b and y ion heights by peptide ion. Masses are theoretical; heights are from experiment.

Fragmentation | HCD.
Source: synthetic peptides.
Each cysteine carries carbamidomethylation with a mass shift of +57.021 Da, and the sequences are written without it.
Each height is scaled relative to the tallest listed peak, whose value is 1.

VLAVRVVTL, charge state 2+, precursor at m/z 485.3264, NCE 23
132.102/0.08 y(1)
213.160/0.43 b(2)
233.150/0.28 y(2)
270.187/0.01 b(5)++
284.197/0.07 b(3)
319.721/0.01 b(6)++
332.218/0.01 y(3)
369.255/0.03 b(7)++
379.250/0.01 y(7)++
383.265/0.01 b(4)
419.779/0.07 b(8)++
431.286/0.01 y(4)
435.792/0.04 y(8)++
539.366/0.02 b(5)
587.388/0.06 y(5)
638.435/0.05 b(6)
686.456/0.12 y(6)
737.503/0.29 b(7)
757.493/1.00 y(7)
838.551/0.11 b(8)
870.577/0.10 y(8)

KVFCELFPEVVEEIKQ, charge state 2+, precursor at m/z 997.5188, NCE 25
147.076/0.29 y(1)
228.171/0.05 b(2)
275.171/0.38 y(2)
375.239/0.05 b(3)
388.255/0.12 y(3)
517.298/0.10 y(4)
535.270/0.06 b(4)
625.318/0.10 b(10)++
646.341/0.12 y(5)
664.312/0.09 b(5)
674.852/0.05 b(11)++
739.373/0.17 b(12)++
745.409/0.11 y(6)
777.396/0.30 b(6)
803.895/0.37 b(13)++
860.437/0.14 b(14)++
883.937/0.07 y(14)++
924.465/1.00 b(7)
924.484/1.00 b(15)++
933.471/0.07 y(15)++
1070.573/0.57 y(9)
1217.641/0.22 y(10)
1249.629/0.14 b(10)
1348.697/0.11 b(11)

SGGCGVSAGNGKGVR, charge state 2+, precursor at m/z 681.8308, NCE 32
175.119/0.07 y(1)
202.082/0.03 b(3)
331.209/0.10 y(3)
362.113/0.05 b(4)
419.134/0.12 b(5)
423.233/0.04 y(9)++
472.767/0.02 y(10)++
501.278/0.08 y(11)++
516.325/0.06 y(5)
518.203/0.12 b(6)
581.293/0.09 y(12)++
605.235/0.03 b(7)
609.804/0.13 y(13)++
630.368/0.04 y(6)
638.315/0.06 y(14)++
676.272/0.03 b(8)
687.390/0.31 y(7)
758.427/0.22 y(8)
845.459/1.00 y(9)
944.527/0.13 y(10)
1001.549/0.31 y(11)

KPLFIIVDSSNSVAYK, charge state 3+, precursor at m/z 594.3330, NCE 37
147.113/0.50 y(1)
226.155/0.18 b(2)
310.176/0.35 y(2)
339.239/0.25 b(3)
381.213/0.31 y(3)
480.282/0.14 y(4)
486.307/0.35 b(4)
567.314/0.15 y(5)
599.392/1.00 b(5)
681.357/0.15 y(6)
712.476/0.71 b(6)
768.389/0.19 y(7)
811.544/0.08 b(7)
855.421/0.17 y(8)
926.571/0.07 b(8)
970.448/0.28 y(9)

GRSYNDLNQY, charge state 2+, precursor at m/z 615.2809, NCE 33
182.081/0.16 y(1)
214.130/0.04 b(2)
289.638/0.02 b(5)++
301.162/0.03 b(3)
310.140/0.06 y(2)
347.151/0.11 b(6)++
403.693/0.03 b(7)++
424.183/0.02 y(3)
460.715/0.02 b(8)++
464.225/0.06 b(4)
524.744/0.06 b(9)++
578.268/0.13 b(5)
693.295/1.00 b(6)
806.379/0.25 b(7)
920.422/0.27 b(8)
1048.481/0.05 b(9)

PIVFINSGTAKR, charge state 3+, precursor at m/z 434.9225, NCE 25
175.119/0.17 y(1)
187.629/0.01 y(3)++
211.144/0.36 b(2)
238.153/0.02 y(4)++
266.664/0.03 y(5)++
303.214/0.02 y(2)
310.180/0.08 y(6)++
310.213/0.14 b(3)
367.201/0.12 y(7)++
374.251/0.07 y(3)
423.743/0.22 y(8)++
457.281/0.25 b(4)
475.299/0.07 y(4)
497.277/0.47 y(9)++
532.320/0.17 y(5)
546.812/1.00 y(10)++
564.824/0.02 b(11)++
570.365/0.15 b(5)
619.352/0.24 y(6)
684.408/0.03 b(6)
733.395/0.54 y(7)
828.461/0.02 b(8)
846.479/0.13 y(8)
993.548/0.05 y(9)

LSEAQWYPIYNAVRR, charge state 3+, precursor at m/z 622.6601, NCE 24
175.119/0.01 y(1)
201.123/0.25 b(2)
330.166/0.09 b(3)
401.203/0.11 b(4)
494.788/0.24 y(8)++
529.262/0.07 b(5)
576.320/0.42 y(9)++
669.359/1.00 y(10)++
715.341/0.03 b(6)
733.389/0.71 y(11)++
768.907/0.87 y(12)++
833.428/0.93 y(13)++
876.944/0.95 y(14)++

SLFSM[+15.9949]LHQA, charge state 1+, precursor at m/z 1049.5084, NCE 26
355.172/1.00 y(3)
468.257/0.22 y(4)
582.259/0.18 b(5)
695.343/0.15 b(6)
702.324/0.19 y(6)
832.402/1.00 b(7)
960.461/0.94 b(8)

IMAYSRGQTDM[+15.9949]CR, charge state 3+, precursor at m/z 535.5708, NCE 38
175.119/0.34 y(1)
245.132/0.36 b(2)
316.169/0.03 b(3)
335.150/0.13 y(2)
482.185/0.27 y(3)
563.740/0.15 y(9)++
645.272/0.30 y(10)++
680.790/1.00 y(11)++
746.310/0.46 y(12)++
883.340/0.13 y(7)

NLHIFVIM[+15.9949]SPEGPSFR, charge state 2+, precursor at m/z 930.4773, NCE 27
175.119/0.07 y(1)
365.193/1.00 b(3)
478.277/0.57 b(4)
506.272/0.07 y(4)
563.294/0.16 y(5)
625.346/0.30 b(5)
724.414/0.39 b(6)
789.389/0.26 y(7)
816.914/0.91 y(14)++
837.498/0.22 b(7)
876.421/0.50 y(8)
984.534/0.07 b(8)
1023.456/0.31 y(9)
1071.566/0.06 b(9)
1136.541/0.65 y(10)
1235.609/0.29 y(11)
1382.677/0.88 y(12)
1495.761/0.37 y(13)

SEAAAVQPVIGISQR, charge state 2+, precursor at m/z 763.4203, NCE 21
175.119/0.01 y(1)
217.082/0.02 b(2)
288.119/0.10 b(3)
303.178/0.02 y(2)
359.156/0.13 b(4)
390.210/0.17 y(3)
430.193/0.29 b(5)
499.293/0.03 y(9)++
503.294/0.02 y(4)
529.262/0.45 b(6)
548.827/0.01 y(10)++
560.315/0.21 y(5)
584.346/0.02 y(11)++
619.864/0.04 y(12)++
655.383/0.06 y(13)++
657.320/0.37 b(7)
673.399/0.08 y(6)
772.468/0.02 y(7)
853.441/0.04 b(9)
869.520/1.00 y(8)
966.525/0.07 b(10)
997.579/0.62 y(9)
1023.547/0.01 b(11)
1096.647/0.25 y(10)
1136.631/0.07 b(12)
1167.684/0.12 y(11)
1223.663/0.01 b(13)
1238.722/0.02 y(12)
1309.759/0.01 y(13)
1351.722/0.01 b(14)

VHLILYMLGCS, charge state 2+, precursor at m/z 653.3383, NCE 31
106.050/0.04 y(1)
237.135/0.26 b(2)
266.081/0.66 y(2)
323.102/0.25 y(3)
350.219/0.43 b(3)
435.749/0.07 b(7)++
436.186/0.14 y(4)
463.303/0.36 b(4)
492.291/0.05 b(8)++
567.227/0.09 y(5)
576.387/0.45 b(5)
739.450/0.83 b(6)
870.491/1.00 b(7)
983.575/0.19 b(8)
1040.596/0.27 b(9)